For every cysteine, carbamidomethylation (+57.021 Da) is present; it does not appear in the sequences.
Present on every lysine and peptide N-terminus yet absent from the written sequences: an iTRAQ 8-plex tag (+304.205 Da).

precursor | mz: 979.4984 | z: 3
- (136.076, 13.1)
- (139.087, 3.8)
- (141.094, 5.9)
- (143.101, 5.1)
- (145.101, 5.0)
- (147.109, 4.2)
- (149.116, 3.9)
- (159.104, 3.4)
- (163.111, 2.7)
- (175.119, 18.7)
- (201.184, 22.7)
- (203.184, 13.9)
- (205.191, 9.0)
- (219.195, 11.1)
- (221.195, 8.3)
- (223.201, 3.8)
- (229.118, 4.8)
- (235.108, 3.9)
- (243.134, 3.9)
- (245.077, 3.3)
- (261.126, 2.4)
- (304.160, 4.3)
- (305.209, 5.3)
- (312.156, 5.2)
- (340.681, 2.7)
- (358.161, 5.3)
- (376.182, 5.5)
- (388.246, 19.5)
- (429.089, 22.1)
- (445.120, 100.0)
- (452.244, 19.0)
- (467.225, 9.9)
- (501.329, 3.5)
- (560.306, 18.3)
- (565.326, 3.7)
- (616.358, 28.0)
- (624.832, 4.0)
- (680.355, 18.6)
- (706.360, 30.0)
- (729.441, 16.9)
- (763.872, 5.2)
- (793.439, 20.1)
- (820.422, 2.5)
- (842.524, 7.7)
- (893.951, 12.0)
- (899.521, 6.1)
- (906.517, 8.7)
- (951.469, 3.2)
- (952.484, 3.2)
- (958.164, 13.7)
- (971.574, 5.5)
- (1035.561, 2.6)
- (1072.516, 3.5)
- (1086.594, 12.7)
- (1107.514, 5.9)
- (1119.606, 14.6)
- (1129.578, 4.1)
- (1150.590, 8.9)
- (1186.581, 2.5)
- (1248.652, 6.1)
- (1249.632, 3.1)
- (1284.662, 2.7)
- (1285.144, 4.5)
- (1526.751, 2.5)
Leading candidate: M[Oxidation]LDLLEDFLDYEGYKYER
Estimated confidence: confident
Molecular formula: C120[13C]14H202N28[15N]2O41S | Precursor mass error: -1.4 ppm | Explained intensity: 54% | Backbone bonds with an ion: 16 of 17 | Observed mass: 2935.473 Da | Stretches of unproven order: G13-Y14
Identified fragments:
- (136.076, 13.1) <imm Y>
- (139.087, 3.8) <?>
- (141.094, 5.9) <?>
- (143.101, 5.1) <?>
- (145.101, 5.0) <?>
- (147.109, 4.2) <?>
- (149.116, 3.9) <?>
- (159.104, 3.4) <?>
- (163.111, 2.7) <?>
- (175.119, 18.7) <y1>
- (201.184, 22.7) <?>
- (203.184, 13.9) <?>
- (205.191, 9.0) <?>
- (219.195, 11.1) <?>
- (221.195, 8.3) <?>
- (223.201, 3.8) <?>
- (229.118, 4.8) <?>
- (235.108, 3.9) <?>
- (243.134, 3.9) <?>
- (245.077, 3.3) <?>
- (261.126, 2.4) <?>
- (304.160, 4.3) <y2>
- (305.209, 5.3) <tag ion>
- (312.156, 5.2) <?>
- (340.681, 2.7) <?>
- (358.161, 5.3) <int. LED>
- (376.182, 5.5) <int. DFL>
- (388.246, 19.5) <?>
- (429.089, 22.1) <?>
- (445.120, 100.0) <?>
- (452.244, 19.0) <b1>
- (467.225, 9.9) <y3>
- (501.329, 3.5) <b2-CH4SO>
- (560.306, 18.3) <y6++>
- (565.326, 3.7) <b2>
- (616.358, 28.0) <b3-CH4SO>
- (624.832, 4.0) <y7++>
- (680.355, 18.6) <b3>
- (706.360, 30.0) <y8++>
- (729.441, 16.9) <b4-CH4SO>
- (763.872, 5.2) <y9++>
- (793.439, 20.1) <b4>
- (820.422, 2.5) <y10++>
- (842.524, 7.7) <b5-CH4SO>
- (893.951, 12.0) <y11++>
- (899.521, 6.1) <y4>
- (906.517, 8.7) <b5>
- (951.469, 3.2) <y12++>
- (952.484, 3.2) <?>
- (958.164, 13.7) <prec-CH4SO+++>
- (971.574, 5.5) <b6-CH4SO>
- (1035.561, 2.6) <b6>
- (1072.516, 3.5) <y14++>
- (1086.594, 12.7) <b7-CH4SO>
- (1107.514, 5.9) <?>
- (1119.606, 14.6) <y6>
- (1129.578, 4.1) <?>
- (1150.590, 8.9) <b7>
- (1186.581, 2.5) <y16++>
- (1248.652, 6.1) <y7>
- (1249.632, 3.1) <?>
- (1284.662, 2.7) <?>
- (1285.144, 4.5) <?>
- (1526.751, 2.5) <y9>

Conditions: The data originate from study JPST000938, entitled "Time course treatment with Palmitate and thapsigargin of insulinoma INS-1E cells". Species: Rattus rattus. Recorded for this sample: material: INS-1E insulinoma cells; strain: INS-1E. Enzyme: trypsin. Spectra were recorded on LTQ Orbitrap Velos using HCD fragmentation.